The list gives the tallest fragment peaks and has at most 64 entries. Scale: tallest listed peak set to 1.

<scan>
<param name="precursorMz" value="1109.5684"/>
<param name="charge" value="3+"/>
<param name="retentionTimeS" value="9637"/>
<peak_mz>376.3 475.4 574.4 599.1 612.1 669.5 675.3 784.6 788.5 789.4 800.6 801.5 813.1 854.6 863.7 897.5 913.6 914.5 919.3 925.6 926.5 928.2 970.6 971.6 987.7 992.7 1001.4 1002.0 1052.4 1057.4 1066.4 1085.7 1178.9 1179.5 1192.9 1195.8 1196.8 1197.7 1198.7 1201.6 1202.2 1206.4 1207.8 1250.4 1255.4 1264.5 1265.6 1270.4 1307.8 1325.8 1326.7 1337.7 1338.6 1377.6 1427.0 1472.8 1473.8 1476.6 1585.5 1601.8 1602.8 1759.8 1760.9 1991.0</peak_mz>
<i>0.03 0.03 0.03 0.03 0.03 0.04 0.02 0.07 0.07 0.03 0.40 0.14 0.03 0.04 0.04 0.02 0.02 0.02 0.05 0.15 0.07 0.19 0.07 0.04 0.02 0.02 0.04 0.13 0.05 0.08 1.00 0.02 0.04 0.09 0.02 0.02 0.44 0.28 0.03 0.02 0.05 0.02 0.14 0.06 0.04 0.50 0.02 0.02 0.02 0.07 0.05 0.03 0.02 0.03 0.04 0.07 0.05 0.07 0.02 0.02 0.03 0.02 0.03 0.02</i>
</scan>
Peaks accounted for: 376.3 -> y1 +K(+229.16), 475.4 -> y2 +V, 574.4 -> y3 +V, 800.6 -> y5 +PE, 913.6 -> y6 +L, 970.6 -> y7 +G, 1196.8 -> y9 +PE, 599.1 -> y9(2+), 1325.8 -> y10 +E, 1472.8 -> y11 +F, 1601.8 -> y12 +E, 1759.8 -> y14 +GT, 675.3 -> b5, 788.5 -> b6 +I, 925.6 -> b7 +H, 1337.7 -> b11, 669.5 -> b11(2+), 784.6 -> b13(2+) +TE, 813.1 -> b14(2+) +G, 863.7 -> b15(2+) +T, 928.2 -> b16(2+) +E, 1001.4 -> b17(2+) +F, 1066.4 -> b18(2+) +E, 1179.5 -> b20(2+) +PE, 1207.8 -> b21(2+) +G, 1264.5 -> b22(2+) +L, 1307.8 -> y10-H2O, 789.4 -> b6+i, 801.5 -> y5+i, 926.5 -> b7+i, 971.6 -> y7+i, 1197.7 -> y9+i, 1338.6 -> b11+i, 1473.8 -> y11+i, 1760.9 -> y14+i
Candidate: (+229.16)-AVMSGIHPAEDTEGTEFEPEGLPEVVK(+229.16) (very high, 99%)
Modifications: a TMT 6/10/11-plex tag on the N-terminus and a TMT 6/10/11-plex tag on K27
Formula: C141[13C]8H234N32[15N]2O49S
Precursor mass error: +1.2 ppm
Explained intensity: 81%
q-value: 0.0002
Taxon: Homo sapiens
Neutral mass: 3325.683 Da
Stretches of unproven order: A1-G5, P8-D11, T12-E13, P19-E20, P23-E24

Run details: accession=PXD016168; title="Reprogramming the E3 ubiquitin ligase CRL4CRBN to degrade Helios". Source species: Homo sapiens. The sample: run type: fraction series; strain: Jurkat; material: cells; health: T-cell acute lymphoblastic leukemia cell line; time: 4 hours; tmt channels: vehicle (DMSO) x3, ALV1 1 µM, ALV2 1 µM; fraction: 5. The protease here was trypsin. Acquisition: CID on Orbitrap Fusion Lumos. Expect fragment mass errors of up to 0.5 m/z.